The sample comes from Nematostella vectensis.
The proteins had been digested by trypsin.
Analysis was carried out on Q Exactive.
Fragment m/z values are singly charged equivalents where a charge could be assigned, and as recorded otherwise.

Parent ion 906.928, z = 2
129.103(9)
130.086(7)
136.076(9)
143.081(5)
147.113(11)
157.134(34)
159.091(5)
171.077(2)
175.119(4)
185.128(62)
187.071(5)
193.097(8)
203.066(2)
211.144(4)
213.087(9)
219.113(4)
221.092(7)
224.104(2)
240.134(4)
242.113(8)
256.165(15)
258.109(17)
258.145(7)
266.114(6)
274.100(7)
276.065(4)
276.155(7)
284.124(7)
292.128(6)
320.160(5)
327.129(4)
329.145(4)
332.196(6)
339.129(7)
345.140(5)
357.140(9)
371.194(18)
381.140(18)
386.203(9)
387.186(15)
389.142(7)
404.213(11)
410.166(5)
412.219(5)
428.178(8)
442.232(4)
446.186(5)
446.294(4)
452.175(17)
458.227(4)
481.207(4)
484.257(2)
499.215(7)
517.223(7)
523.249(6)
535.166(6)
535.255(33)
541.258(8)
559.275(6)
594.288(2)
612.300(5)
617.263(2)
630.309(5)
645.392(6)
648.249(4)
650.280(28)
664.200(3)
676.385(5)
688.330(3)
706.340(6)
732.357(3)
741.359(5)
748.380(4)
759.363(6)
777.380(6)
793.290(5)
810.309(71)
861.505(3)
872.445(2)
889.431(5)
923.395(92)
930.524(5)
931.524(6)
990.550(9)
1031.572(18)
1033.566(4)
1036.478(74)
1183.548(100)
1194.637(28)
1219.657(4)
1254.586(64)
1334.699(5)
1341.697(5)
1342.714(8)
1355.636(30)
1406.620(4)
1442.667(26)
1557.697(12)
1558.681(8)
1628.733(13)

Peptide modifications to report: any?
Yes. On the peptide: carbamidomethylation on C11.

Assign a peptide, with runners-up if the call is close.
LAADSTAFLLC[Carbamidomethyl]DMQEK 99%

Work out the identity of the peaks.
- 1183.548: y9
- 923.395: y7
- 1036.478: y8
- 810.309: y6
- 1254.586: y10
- 185.128: b2
- 157.134: a2
- 535.255: y4
- 1355.636: y11
- 650.280: y5
- 1442.667: y12
- 371.194: b4
- 258.109: int(QE)
- 387.186: y3-NH3
- 256.165: b3
- 1628.733: y14
- 1557.697: y13
- 147.113: y1
- 404.213: y3
- 386.203: y3-H2O
- 129.103: y1-H2O
- 541.258: b6-H2O
- 258.145: y2-H2O
- 276.155: y2
- 130.086: y1-NH3
- 759.363: b8-H2O
- 535.166: int(C[Carbamidomethyl]DMQ)
- 777.380: b8
- 559.275: b6
- 332.196: int(AFL)
- 612.300: b7-H2O
- 143.081: int(AA)
- 793.290: y6-NH3
- 187.071: int(AD)
- 630.309: b7
- 320.160: int(TAF)
- 345.140: int(AADS)
- 276.065: int(C[Carbamidomethyl]D)
- 219.113: int(AF)
- 458.227: b5
- 203.066: int(DS)
- 872.445: b9-H2O

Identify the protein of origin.
Isochorismatase-like domain-containing protein (NEMVEDRAFT_v1g165649, A7S2I8), residues 9 to 24.

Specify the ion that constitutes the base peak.
The peak at m/z 1183.548 is assigned to y9, which represents the last 9 residues (FLLCDMQEK), charge 1+.

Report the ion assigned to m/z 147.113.
What appears at m/z 147.113 is y1, namely the last residue (K), charge 1+.

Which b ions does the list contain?
b2, b3, b4, b5, b6, b7 and b8.